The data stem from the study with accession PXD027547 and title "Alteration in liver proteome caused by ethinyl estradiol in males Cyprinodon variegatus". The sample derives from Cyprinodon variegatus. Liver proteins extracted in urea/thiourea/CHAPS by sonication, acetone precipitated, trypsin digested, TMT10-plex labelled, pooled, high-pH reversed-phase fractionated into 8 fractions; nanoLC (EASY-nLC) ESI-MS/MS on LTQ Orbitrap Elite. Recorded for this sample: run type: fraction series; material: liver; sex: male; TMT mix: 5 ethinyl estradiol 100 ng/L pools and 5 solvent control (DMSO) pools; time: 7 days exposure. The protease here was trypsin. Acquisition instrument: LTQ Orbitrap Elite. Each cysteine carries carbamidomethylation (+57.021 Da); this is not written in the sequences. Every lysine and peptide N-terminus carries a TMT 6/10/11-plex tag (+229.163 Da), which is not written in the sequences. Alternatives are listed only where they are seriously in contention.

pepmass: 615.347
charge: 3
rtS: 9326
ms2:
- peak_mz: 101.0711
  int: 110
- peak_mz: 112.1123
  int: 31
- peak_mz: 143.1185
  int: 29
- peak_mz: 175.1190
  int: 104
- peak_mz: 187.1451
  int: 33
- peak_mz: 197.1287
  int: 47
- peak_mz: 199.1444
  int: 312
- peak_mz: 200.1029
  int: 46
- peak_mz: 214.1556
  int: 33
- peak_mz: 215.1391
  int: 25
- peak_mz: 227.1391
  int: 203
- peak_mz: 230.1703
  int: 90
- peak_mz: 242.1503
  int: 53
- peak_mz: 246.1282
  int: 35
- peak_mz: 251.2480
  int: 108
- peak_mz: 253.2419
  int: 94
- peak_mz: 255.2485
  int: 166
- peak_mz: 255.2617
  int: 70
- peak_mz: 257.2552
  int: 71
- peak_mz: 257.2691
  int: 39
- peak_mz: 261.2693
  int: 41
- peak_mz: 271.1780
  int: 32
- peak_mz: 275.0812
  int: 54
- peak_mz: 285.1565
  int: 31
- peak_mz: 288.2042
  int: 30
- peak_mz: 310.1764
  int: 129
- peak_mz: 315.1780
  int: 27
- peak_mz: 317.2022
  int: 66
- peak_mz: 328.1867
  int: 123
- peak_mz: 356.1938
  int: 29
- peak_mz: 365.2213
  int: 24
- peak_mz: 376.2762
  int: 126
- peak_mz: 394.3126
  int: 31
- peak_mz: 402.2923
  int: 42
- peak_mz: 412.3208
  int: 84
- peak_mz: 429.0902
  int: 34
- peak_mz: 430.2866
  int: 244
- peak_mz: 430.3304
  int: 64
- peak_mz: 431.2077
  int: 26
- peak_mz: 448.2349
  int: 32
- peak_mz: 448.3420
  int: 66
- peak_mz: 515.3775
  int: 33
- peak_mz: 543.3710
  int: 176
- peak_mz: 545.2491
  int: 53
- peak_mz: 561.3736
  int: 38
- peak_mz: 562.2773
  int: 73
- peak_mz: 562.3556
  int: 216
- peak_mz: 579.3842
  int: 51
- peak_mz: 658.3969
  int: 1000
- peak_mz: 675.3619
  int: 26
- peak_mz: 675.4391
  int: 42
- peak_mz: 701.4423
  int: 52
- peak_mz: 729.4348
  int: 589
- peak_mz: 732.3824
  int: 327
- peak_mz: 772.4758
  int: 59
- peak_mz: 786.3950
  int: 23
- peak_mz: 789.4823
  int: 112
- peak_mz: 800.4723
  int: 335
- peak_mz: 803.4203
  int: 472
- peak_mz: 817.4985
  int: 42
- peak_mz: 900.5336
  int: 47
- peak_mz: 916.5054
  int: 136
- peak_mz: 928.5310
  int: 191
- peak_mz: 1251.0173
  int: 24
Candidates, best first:
- SLIDAAQIAGLNCLR (confidence 0.99)
Mods: only the fixed ones; Chemical formula: C76[13C]4H139N22[15N]O24S; Share of listed intensity explained: 64%; Protein: Heat shock protein 4b (A0A3Q2DAN5); Position in protein: 155-169; Species: Cyprinodon variegatus; Stretches of unproven order: none
Peak labels:
- imm. Q, 101.0711
- y1, 175.1190
- internal AQ, 200.1029
- internal QI-CO, 214.1556
- intact tag, 230.1703
- internal QI, 242.1503
- y2-NH3, 271.1780
- internal NC, 275.0812
- internal GLN, 285.1565
- y2, 288.2042
- b1, 317.2022
- internal AGLN, 356.1938
- a2, 402.2923
- b2, 430.2866
- y3-NH3, 431.2077
- y3, 448.2349
- a3, 515.3775
- b3, 543.3710
- y4-NH3, 545.2491
- y4, 562.2773
- b4, 658.3969
- y5, 675.3619
- a5, 701.4423
- b5, 729.4348
- y6, 732.3824
- a6, 772.4758
- y7-NH3, 786.3950
- b6, 800.4723
- y7, 803.4203
- a7, 900.5336
- y8, 916.5054
- b7, 928.5310